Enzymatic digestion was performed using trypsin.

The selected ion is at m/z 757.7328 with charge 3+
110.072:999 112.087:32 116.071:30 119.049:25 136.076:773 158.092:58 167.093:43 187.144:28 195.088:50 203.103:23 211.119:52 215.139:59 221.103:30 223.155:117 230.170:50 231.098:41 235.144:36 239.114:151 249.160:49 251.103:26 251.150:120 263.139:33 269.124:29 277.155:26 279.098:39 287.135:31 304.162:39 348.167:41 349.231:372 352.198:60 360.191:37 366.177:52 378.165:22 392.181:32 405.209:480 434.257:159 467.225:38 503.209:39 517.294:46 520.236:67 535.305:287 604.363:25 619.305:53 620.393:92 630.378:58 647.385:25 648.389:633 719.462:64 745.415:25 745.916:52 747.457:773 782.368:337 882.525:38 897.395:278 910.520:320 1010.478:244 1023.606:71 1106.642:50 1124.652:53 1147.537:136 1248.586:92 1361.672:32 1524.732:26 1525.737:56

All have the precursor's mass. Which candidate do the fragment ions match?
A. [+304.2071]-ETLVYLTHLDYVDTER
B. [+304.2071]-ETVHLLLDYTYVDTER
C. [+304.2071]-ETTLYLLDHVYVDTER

A
Compare the matched b and y ions: 19 for A, 8 for B and 8 for C.

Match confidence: 0.99
Explained peaks: Imm-H at 110.072, Imm-R-NH3 at 112.087, Imm-Y at 136.076, y(1)-NH3 at 158.092, internal TL-CO at 187.144, internal TE-CO at 203.103, internal TH-CO at 211.119, internal TL at 215.139, internal TH-H2O at 221.103, internal HL-CO at 223.155, internal TE at 231.098, internal VY-CO at 235.144, internal TH at 239.114, internal YL-CO at 249.160, internal DY-CO at 251.103, internal HL at 251.150, internal VY at 263.139, internal YL at 277.155, internal DY at 279.098, y(2)-NH3 at 287.135, y(2) at 304.162, internal LTH at 352.198, internal HLD at 366.177, internal DYV at 378.165, internal LDY at 392.181, y(3) at 405.209, b(1) at 434.257, internal THLD at 467.225, y(4)-NH3 at 503.209, b(2)-H2O at 517.294, y(4) at 520.236, b(2) at 535.305, y(5) at 619.305, a(3) at 620.393, b(3)-H2O at 630.378, b(3) at 648.389, a(4) at 719.462, b(10)++ at 745.415, b(4) at 747.457, y(6) at 782.368, a(5) at 882.525, y(7) at 897.395, b(5) at 910.520, y(8) at 1010.478, b(6) at 1023.606, b(7)-H2O at 1106.642, b(7) at 1124.652, y(9) at 1147.537, y(10) at 1248.586, y(11) at 1361.672, y(12) at 1524.732